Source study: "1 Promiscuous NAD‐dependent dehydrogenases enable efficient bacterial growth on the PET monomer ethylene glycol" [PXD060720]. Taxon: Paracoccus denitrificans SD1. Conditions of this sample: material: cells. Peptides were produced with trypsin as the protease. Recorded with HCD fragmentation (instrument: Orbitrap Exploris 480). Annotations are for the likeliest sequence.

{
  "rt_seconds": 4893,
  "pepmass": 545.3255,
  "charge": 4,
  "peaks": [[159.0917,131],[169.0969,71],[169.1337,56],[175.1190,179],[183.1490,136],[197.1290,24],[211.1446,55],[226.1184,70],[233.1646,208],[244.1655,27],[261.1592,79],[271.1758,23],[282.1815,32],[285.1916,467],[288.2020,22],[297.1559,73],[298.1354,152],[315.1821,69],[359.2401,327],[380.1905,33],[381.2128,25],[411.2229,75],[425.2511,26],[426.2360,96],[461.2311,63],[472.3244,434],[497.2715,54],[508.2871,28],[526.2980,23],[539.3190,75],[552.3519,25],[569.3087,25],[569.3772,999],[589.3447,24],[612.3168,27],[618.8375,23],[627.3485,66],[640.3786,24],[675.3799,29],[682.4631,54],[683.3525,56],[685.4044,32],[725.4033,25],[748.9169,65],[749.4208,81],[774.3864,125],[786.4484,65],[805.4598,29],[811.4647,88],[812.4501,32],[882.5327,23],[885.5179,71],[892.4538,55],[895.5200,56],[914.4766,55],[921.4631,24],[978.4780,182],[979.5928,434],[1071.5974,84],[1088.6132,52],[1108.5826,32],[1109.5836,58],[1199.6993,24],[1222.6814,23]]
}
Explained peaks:
- 159.0917: immonium W
- 169.0969: int PA
- 175.1190: y1
- 183.1490: int LP-CO
- 211.1446: int LP
- 226.1184: int PQ
- 233.1646: a2
- 261.1592: b2
- 271.1758: y2-NH3
- 282.1815: int PLA
- 285.1916: y5++
- 288.2020: y2
- 297.1559: int PQA
- 315.1821: int WK
- 359.2401: y3
- 411.2229: int PAEL
- 425.2511: int KPQA
- 426.2360: int KPAE
- 472.3244: y4
- 497.2715: int PQATV
- 552.3519: y5-NH3
- 569.3772: y5
- 682.4631: y6
- 683.3525: int PQATVW
- 685.4044: b6
- 748.9169: b13++
- 749.4208: b13++ M+1
- 786.4484: b7
- 805.4598: b14++
- 882.5327: y8
- 885.5179: b8
- 895.5200: y16++
- 979.5928: y9
- 1071.5974: b9
- 1199.6993: b10
Best match: FLKPQATVWKPAELPLALR [very high]
Bonds covered: 14 of 18 | Protein: SH3, type 3 domain protein (Pden_0401, A1AZ21) | Residues: 88-106 | Protein's organism: Paracoccus denitrificans | Residues the ladder does not order: F1-L2, P4-A6, A12-E13